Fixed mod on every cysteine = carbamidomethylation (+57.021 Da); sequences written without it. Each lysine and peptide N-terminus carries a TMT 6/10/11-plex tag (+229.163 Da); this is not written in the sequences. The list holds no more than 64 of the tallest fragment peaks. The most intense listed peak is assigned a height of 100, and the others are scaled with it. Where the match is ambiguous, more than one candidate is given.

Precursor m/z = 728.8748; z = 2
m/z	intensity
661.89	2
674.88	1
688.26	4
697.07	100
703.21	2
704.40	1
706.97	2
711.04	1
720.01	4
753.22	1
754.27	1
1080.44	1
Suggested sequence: M(+15.99)FLNNTTTNR
Conf.: 60%
Peaks accounted for:
720.01 → precursor-18^2+
688.26 → y6-18

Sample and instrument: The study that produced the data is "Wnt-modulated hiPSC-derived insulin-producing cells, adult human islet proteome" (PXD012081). The sample is from Homo sapiens. Conditions of this sample: run type: fraction series; material: hiPSC-derived pancreatic endocrine cells and adult pancreatic islets (mixed in TMT pool); extract: basic pH reversed-phase peptide fraction. Protease used: trypsin. Recorded with CID fragmentation (instrument: Orbitrap Fusion). The fragment scans are low resolution (about ±0.5 m/z).